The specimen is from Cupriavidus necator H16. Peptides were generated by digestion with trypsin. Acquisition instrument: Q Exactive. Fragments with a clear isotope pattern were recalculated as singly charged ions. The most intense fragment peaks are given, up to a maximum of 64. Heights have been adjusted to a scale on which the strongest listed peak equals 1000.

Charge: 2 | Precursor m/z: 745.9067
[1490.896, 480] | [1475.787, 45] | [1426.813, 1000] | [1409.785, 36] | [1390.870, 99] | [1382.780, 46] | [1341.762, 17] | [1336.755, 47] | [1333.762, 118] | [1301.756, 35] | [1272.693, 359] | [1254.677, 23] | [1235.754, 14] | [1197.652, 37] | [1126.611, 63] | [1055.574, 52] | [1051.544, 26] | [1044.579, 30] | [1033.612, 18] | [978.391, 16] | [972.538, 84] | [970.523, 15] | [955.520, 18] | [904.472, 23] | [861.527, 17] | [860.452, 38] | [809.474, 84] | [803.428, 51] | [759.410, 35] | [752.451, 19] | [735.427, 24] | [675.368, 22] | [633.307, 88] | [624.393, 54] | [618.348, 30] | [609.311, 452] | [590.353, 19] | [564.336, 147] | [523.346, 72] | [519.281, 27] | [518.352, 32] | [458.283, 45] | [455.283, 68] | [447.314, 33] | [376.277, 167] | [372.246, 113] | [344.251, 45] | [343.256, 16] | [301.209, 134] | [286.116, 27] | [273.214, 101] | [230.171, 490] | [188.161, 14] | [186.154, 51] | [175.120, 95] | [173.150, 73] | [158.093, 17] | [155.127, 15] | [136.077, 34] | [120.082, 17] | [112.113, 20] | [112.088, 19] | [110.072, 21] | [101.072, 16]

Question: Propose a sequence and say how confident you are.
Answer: [TMT6plex]-AAM[Oxidation]YGQTFK[TMT6plex]
Confidence in the match: secure

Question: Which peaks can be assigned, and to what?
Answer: Imm-Q = 101.072 | Imm-F = 120.082 | Imm-Y = 136.077 | cleaved tag = 230.171 | a1 = 273.214 | b1 = 301.209 | a2 = 344.251 | b2 = 372.246 | y1 = 376.277 | b3-CH4SO = 455.283 | b3 = 519.281 | y2 = 523.346 | b4-CH4SO = 618.348 | y3 = 624.393 | b5-CH4SO = 675.368 | y4-NH3 = 735.427 | y4 = 752.451 | b6-CH4SO = 803.428 | y5 = 809.474 | b7-CH4SO = 904.472 | y6-NH3 = 955.520 | y6 = 972.538 | b8-CH4SO = 1051.544 | y7-CH4SO = 1055.574 | y8-CH4SO = 1126.611

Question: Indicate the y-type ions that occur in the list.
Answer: y1, y2, y3, y4, y5 and y6.

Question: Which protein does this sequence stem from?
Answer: Putative branched-chain amino acid transport protein (ABC superfamily, peri_bind) (CNECB9_4980021, A0A1K0IN95), residues 350 to 358; the same sequence is also encoded elsewhere (other genes: 2).

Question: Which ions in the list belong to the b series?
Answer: b1, b2 and b3.

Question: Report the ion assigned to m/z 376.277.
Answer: At m/z 376.277: y1, corresponding to the last residue (K), charge 1+.